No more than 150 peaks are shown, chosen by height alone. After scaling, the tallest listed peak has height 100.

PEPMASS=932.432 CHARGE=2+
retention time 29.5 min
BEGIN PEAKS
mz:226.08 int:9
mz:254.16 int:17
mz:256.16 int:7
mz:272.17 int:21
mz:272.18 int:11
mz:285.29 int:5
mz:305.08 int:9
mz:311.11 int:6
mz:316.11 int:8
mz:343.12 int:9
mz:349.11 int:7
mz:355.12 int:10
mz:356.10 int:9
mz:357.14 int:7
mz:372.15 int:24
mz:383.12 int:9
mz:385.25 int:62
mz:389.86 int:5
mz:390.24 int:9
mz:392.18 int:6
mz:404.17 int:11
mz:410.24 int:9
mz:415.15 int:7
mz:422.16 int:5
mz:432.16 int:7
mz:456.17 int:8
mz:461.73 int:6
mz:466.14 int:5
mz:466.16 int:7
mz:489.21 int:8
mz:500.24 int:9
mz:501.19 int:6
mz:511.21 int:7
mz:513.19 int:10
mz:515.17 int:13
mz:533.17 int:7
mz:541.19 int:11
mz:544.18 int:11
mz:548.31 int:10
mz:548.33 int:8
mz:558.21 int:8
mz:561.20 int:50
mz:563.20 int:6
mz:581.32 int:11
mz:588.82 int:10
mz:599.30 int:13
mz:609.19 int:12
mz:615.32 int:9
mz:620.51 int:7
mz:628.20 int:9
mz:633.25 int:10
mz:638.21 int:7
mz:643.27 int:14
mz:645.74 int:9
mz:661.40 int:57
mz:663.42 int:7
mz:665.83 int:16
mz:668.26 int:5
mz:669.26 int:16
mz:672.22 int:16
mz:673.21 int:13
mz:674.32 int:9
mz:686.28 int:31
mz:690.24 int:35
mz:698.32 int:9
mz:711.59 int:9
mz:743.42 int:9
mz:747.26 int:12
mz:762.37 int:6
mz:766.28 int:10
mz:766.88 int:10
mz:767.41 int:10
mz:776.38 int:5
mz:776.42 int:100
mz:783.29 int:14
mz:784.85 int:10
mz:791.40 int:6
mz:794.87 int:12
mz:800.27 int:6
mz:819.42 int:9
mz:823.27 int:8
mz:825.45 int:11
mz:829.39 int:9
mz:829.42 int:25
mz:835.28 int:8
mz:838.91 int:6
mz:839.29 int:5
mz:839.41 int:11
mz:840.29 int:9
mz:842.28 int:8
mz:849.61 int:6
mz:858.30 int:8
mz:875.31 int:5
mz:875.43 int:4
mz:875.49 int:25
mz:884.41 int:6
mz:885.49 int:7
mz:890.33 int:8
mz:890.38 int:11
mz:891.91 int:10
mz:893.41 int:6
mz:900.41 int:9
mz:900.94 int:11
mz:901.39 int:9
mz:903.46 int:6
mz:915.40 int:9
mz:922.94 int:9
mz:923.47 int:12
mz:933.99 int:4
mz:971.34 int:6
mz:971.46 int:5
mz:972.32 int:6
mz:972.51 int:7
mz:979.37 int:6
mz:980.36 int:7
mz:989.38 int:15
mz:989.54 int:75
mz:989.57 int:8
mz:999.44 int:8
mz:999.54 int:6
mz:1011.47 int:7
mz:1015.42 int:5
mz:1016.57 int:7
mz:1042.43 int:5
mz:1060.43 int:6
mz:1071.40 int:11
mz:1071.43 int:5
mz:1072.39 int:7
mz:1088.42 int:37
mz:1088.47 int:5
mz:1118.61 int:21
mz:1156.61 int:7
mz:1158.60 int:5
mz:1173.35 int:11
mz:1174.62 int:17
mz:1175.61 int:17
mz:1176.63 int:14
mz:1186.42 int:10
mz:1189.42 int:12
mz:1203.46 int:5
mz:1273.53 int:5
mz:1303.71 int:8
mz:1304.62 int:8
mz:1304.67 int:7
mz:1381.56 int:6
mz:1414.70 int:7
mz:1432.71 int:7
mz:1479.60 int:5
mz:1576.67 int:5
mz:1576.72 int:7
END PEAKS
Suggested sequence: [Acetyl]-M[Oxidation]QNEEGQNVDLYIPR [0.99]
PTMs: acetylation on the N-terminus and oxidation on M1
Chemical formula: C78H122N22O29S
Monoisotopic mass: 1862.8469 Da
Share of listed intensity explained: 40%
Bond coverage: 11 of 14
Residues the ladder does not order: M1-N3, P14-R15
Annotated peaks:
- y2-H2O, 254.16
- y2, 272.17
- internal-QNE, 372.15
- y3, 385.25
- internal-LYI, 390.24
- internal-DLY, 392.18
- b3, 432.16
- internal-QNEE, 501.19
- y4, 548.31
- b4, 561.20
- y5, 661.40
- b5-H2O, 672.22
- b5-NH3, 673.21
- b5, 690.24
- b6, 747.26
- y6, 776.42
- y14-NH3++, 829.39
- b7, 875.31
- y7, 875.49
- b8-H2O, 971.34
- y8-NH3, 972.51
- y8, 989.54
- a9, 1060.43
- b9-NH3, 1071.40
- b9, 1088.42
- y10-H2O, 1156.61
- y10, 1174.62
- b10-NH3, 1186.42
- b10, 1203.46
- y12-H2O, 1414.70
- y12, 1432.71
- b12, 1479.60

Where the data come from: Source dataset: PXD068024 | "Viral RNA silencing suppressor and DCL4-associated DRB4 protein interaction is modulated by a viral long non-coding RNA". This sample is of Nicotiana benthamiana origin. Sample conditions: material: leaf; treatment: TurboID-EYFP-p14 (bait); extract: streptavidin enrichment of biotinylated proteins; dose: 200 µM biotin; time: 40 h post-infiltration plus 6 h biotin; method: timsTOF Pro 2, DDA. The proteins were cleaved with trypsin.